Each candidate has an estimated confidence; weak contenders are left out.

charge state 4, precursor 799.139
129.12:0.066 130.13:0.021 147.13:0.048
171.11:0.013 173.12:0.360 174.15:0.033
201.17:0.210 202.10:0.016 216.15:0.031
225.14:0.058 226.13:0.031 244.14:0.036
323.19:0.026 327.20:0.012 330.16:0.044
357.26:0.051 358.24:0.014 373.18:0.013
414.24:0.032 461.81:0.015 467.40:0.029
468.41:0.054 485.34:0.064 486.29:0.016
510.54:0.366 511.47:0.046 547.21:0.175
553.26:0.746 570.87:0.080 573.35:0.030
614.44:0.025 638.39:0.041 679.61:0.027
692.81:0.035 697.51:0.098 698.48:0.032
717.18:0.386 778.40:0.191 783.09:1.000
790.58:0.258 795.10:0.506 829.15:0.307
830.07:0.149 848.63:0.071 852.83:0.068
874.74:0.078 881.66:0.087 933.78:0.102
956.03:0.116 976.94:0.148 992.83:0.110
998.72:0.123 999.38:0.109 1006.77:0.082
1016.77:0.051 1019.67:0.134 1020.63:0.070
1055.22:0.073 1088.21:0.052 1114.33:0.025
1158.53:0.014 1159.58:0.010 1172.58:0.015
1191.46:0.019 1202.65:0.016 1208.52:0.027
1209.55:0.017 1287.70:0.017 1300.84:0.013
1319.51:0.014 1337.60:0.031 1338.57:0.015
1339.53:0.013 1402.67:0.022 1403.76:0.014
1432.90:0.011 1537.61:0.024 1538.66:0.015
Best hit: SLENETLNKEEDC(+31.99)HSPTSKPPKPDQPLK
Probability correct: 0.85
Close rivals: none in contention
Formula: C134H217N37O51S | Calculated monoisotopic mass: 3192.5245 Da | Explained intensity: 60% | Bond coverage: 13 of 27 | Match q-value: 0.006 | Protein: Eukaryotic translation initiation factor 4B (Eif4b, Q8BGD9) | Position in protein: 445-472 | Neutral mass: 3192.527 Da | Residues whose order the peaks leave open: S1-L2, N4-E5, T6-E11, H14-S15, P16-K19, P23-D24, P26-L27
Matched peaks:
129.12: y1-H2O
147.13: y1
173.12: a2
201.17: b2
330.16: b3
357.26: y3
358.24: y3 isotope
467.40: y4-H2O
468.41: y4-NH3
485.34: y4
486.29: y4 isotope
510.54: y9++
547.21: y15-H2O+++
553.26: y15+++
570.87: b10-H2O++
573.35: b5
697.51: y6
698.48: y6 isotope
717.18: y13++
790.58: b21+++
795.10: precursor-H2O++++
829.15: y15++
874.74: y23+++
881.66: b15++
998.72: y26+++
1019.67: y9
1020.63: y9 isotope
1088.21: b19++
1287.70: b11
1402.67: b12
1403.76: b12 isotope
1537.61: b13
1538.66: b13 isotope

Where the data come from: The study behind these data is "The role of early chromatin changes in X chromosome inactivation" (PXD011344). The sample comes from Mus musculus. Experimental condition: strain: TX1072 female embryonic stem cell line or derived clone; material: embryonic stem cell nuclear extract; extract: anti-FLAG immunoprecipitation, on-bead digest. Proteins were proteolysed with trypsin. Fragmentation was carried out by HCD, with Orbitrap Fusion as the instrument. Expect fragment mass errors of up to 0.5 m/z.